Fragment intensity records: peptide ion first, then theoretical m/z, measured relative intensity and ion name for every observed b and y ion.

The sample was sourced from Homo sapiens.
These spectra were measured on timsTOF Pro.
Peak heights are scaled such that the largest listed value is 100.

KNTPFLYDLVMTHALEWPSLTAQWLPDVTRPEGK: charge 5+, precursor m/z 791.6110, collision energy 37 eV
221.126 53 b4(2+)
344.193 15 b3
351.203 49 b6(2+)
499.767 99 y9(2+)
556.309 65 y10(2+)
586.331 74 y5
649.349 78 y11(2+)
687.378 38 y6
701.398 100 b6
713.378 35 y12(2+)
748.896 58 y13(2+)
780.898 40 b13(2+)
816.416 35 b14(2+)
855.962 46 y15(2+)
864.461 42 b7
872.958 57 b15(2+)
899.478 33 y16(2+)
901.474 12 y8
937.479 69 b16(2+)
948.005 6 y17(2+)
979.488 58 b8
998.527 28 y9
1030.519 55 b17(2+)
1092.572 25 b9
1111.611 42 y10
1122.562 42 b19(2+)
1191.641 21 b10
1197.626 60 y21(2+)
1297.690 6 y11
1322.681 48 b11

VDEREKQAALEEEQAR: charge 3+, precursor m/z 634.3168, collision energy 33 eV
374.215 38 y3
478.743 61 b8(2+)
503.257 100 y4
514.262 43 b9(2+)
570.804 40 b10(2+)
632.300 55 y5
635.325 42 b11(2+)
757.384 46 b6
761.342 97 y6
874.427 28 y7
885.442 19 b7
901.437 55 y15(2+)
945.464 37 y8
956.480 15 b8
1016.501 13 y9

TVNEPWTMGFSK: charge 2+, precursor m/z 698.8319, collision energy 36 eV
438.235 47 y4
444.209 9 b4
670.323 77 y6
727.341 53 b6
856.402 11 y7
953.455 68 y8
1082.498 63 y9
1196.541 100 y10

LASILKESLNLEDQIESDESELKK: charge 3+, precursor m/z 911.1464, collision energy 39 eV
385.245 54 b4
589.301 84 y10(2+)
733.409 53 y6
775.365 100 y13(2+)
898.986 17 b16(2+)
935.468 16 y8
955.582 60 b9
1064.511 33 y9
1177.595 18 y10
1426.779 44 b13

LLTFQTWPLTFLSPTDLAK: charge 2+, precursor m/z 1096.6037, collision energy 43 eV
475.292 33 b4
603.350 28 b5
644.361 46 y6
704.398 46 b6
731.393 100 y7
844.477 25 y8
890.477 33 b7
991.546 51 y9
1092.594 30 y10
1201.662 26 b10
1302.730 7 y12
1488.810 33 y13
1548.846 6 b13

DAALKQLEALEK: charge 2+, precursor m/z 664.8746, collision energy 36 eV
499.287 45 b5
740.430 44 b7
830.462 70 y7
869.473 48 b8
958.557 100 y8

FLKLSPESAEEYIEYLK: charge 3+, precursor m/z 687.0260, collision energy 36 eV
423.260 33 y3
451.753 38 b8(2+)
502.339 58 b4
551.793 61 b10(2+)
552.303 79 y4
589.371 48 b5
665.387 66 y5
686.424 7 b6
815.466 33 b7
828.450 42 y6
956.983 100 b16(2+)
957.493 24 y7
973.535 31 b9
1086.535 58 y8
1102.578 40 b10
1157.573 18 y9